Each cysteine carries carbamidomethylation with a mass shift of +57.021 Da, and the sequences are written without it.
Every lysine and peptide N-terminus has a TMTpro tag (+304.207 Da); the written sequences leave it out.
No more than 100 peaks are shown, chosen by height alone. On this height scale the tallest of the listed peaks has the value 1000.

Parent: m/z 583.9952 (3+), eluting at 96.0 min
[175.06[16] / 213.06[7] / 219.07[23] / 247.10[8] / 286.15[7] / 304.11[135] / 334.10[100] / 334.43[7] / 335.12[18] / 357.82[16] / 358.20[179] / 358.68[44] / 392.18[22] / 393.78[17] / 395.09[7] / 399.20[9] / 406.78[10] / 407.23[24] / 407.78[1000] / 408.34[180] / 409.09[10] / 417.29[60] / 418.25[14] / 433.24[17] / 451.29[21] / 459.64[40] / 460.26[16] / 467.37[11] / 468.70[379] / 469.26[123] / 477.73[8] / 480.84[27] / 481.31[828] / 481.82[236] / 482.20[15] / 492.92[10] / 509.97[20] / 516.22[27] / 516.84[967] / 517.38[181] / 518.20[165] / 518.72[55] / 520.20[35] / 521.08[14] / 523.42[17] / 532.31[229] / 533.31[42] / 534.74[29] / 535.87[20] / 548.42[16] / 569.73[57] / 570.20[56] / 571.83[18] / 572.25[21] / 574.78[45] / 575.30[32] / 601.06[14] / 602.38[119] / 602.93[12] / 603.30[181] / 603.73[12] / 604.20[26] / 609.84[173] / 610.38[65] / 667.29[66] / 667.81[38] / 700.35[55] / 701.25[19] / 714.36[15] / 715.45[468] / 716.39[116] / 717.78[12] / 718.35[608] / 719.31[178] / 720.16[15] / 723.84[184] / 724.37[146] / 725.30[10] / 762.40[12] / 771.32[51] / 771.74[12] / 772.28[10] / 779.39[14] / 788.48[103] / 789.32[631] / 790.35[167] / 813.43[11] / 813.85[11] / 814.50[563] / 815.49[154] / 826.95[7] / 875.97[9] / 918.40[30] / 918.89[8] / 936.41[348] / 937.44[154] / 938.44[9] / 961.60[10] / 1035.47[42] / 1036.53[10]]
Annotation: 304.11 -> y2, 358.20 -> b4 2+, 392.18 -> b1, 407.78 -> b5 2+, 417.29 -> y3, 418.25 -> y3 iso1, 468.70 -> y8 2+, 481.31 -> b6 2+, 516.84 -> b7 2+, 518.72 -> y9 2+, 532.31 -> y4, 533.31 -> y4 iso1, 575.30 -> y10 2+, 602.38 -> b3, 603.30 -> y5, 609.84 -> b9 2+, 667.29 -> b10 2+, 700.35 -> y6-H2O, 701.25 -> y6-H2O iso1, 715.45 -> b4, 716.39 -> b4 iso1, 718.35 -> y6, 719.31 -> y6 iso1, 723.84 -> b11 2+, 771.32 -> y7-H2O, 788.48 -> b12 2+, 789.32 -> y7, 790.35 -> y7 iso1, 814.50 -> b5, 815.49 -> b5 iso1, 918.40 -> y8-H2O, 936.41 -> y8, 937.44 -> y8 iso1, 1035.47 -> y9, 1036.53 -> y9 iso1
Call: SPLLVFADADLER (confidence 0.99)
Modified residues: only the fixed ones
Elemental formula: C73[13C]7H129N17[15N]2O24
Calculated monoisotopic mass: 1748.9633 Da
Taxon: Streptomyces formicae

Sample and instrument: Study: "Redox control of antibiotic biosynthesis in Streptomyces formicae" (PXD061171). The biological material was derived from Streptomyces formicae. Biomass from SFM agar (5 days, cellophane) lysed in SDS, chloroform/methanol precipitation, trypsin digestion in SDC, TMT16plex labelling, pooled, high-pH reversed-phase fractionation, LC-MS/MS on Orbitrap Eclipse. Sample details: material: whole-cell biomass; medium: SFM agar; time: 5 days growth. The proteins were cleaved with trypsin. These are CID spectra acquired on Orbitrap Eclipse. Fragments were measured at unit resolution, so match them within 0.5 m/z.